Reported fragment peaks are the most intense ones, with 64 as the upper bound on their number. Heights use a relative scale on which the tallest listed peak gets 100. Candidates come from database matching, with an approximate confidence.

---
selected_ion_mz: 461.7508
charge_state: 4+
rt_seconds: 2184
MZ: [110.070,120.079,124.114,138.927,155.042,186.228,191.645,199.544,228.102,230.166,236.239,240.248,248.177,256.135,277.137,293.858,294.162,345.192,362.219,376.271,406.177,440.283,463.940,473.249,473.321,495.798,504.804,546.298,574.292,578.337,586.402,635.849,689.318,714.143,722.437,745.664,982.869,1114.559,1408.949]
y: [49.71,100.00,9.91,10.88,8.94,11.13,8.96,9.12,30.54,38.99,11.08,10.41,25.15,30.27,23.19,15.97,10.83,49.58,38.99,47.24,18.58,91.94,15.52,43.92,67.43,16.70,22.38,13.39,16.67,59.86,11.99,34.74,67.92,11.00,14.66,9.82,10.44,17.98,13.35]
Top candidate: (+229.16)-DQTDFEHRIPK(+229.16) 99%
Chemical formula: C76[13C]8H132N20[15N]2O24 | Mass error: -13.7 ppm | Matched intensity: 69% | Bond coverage: 9 of 10 | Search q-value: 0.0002 | From protein: ATP-dependent 6-phosphofructokinase, muscle type (Pfkm, P47857) | Position in protein: 728-738 | Taxon: Mus musculus | Observed mass: 1842.974 Da
Ions assigned: H immonium at 110.070; F immonium at 120.079; tag ion at 230.166; y5+++ at 293.858; int. HR at 294.162; b1+ at 345.192; y1+ at 376.271; y5++ at 440.283; b2+ at 473.249; y2+ at 473.321; y6-H2O++ at 495.798; y6++ at 504.804; a3+ at 546.298; b3+ at 574.292; y7++ at 578.337; y3+ at 586.402; y8++ at 635.849; b4+ at 689.318

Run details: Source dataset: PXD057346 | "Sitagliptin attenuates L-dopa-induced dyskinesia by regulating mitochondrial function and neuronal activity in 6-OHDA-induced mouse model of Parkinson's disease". The origin of the sample is Mus musculus. The sample: run type: fraction series; material: striatum; mixed conditions: vehicle + L-dopa and sitagliptin + L-dopa; fraction: fraction 11. The protease used was trypsin. The instrument in this experiment was Orbitrap Exploris 240; ions were fragmented by HCD.